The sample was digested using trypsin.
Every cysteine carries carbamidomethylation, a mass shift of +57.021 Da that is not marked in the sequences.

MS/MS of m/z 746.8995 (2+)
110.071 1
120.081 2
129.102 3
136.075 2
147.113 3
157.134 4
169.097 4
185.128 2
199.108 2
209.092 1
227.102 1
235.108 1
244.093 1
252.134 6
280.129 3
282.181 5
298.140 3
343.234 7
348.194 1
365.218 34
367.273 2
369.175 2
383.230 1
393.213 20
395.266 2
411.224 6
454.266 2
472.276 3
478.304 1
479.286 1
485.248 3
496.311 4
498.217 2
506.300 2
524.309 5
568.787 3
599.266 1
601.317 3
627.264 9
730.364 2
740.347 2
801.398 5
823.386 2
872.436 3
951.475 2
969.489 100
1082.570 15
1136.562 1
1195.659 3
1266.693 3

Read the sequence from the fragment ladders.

The precursor at m/z 746.8995 with charge 2+ has a neutral mass of 1491.784 Da.

y ladder, starting at 19.018 for water plus a proton, read from the C-terminus:
y1 147.113: +128.095 = K
y3 343.234: +196.121 = a gap that fits P + V (order open)
y4 472.276: +129.042 = E
y5 601.317: +129.041 = E
y6 730.364: +129.047 = E
y7 801.398: +71.034 = A
y8 872.436: +71.038 = A
y9 969.489: +97.053 = P
y10 1082.570: +113.081 = L/I
y11 1195.659: +113.089 = L/I
y12 1266.693: +71.034 = A
End of the y ladder to MH+: 226.10 = a gap that fits E + P (order open)

b series, read from the N-terminus, beginning at a proton (1.007):
b2 227.102: +226.095 = a gap that fits E + P (order open)
b3 298.140: +71.038 = A
b4 411.224: +113.084 = L/I
b5 524.309: +113.085 = L/I

These steps get as far as [gap 226.095]ALLPAAEEE[gap 196.121]K, leaving the gaps open. I and L are not distinguished.

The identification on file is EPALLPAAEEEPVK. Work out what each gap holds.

226.095: EP, 226.095 by calculation
196.121: PV, 196.121 by calculation
Calculated mass 1491.782 Da; observed 1491.784 Da.

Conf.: very strong
Fragment assignments: 129.102 [y1-H2O]; 147.113 [y1]; 157.134 [internal AL-CO]; 169.097 [internal PA]; 185.128 [internal AL]; 199.108 [a2]; 209.092 [b2-H2O]; 227.102 [b2]; 280.129 [b3-H2O]; 282.181 [internal PAL]; 298.140 [b3]; 343.234 [y3]; 369.175 [internal PAAE]; 383.230 [a4]; 393.213 [b4-H2O]; 395.266 [internal PALL]; 411.224 [b4]; 454.266 [y4-H2O]; 472.276 [y4]; 485.248 [y9²⁺]; 496.311 [a5]; 498.217 [internal PAAEE]; 506.300 [b5-H2O]; 524.309 [b5]; 601.317 [y5]; 627.264 [internal PAAEEE]; 730.364 [y6]; 801.398 [y7]; 872.436 [y8]; 951.475 [y9-H2O]; 969.489 [y9]; 1082.570 [y10]; 1195.659 [y11]; 1266.693 [y12]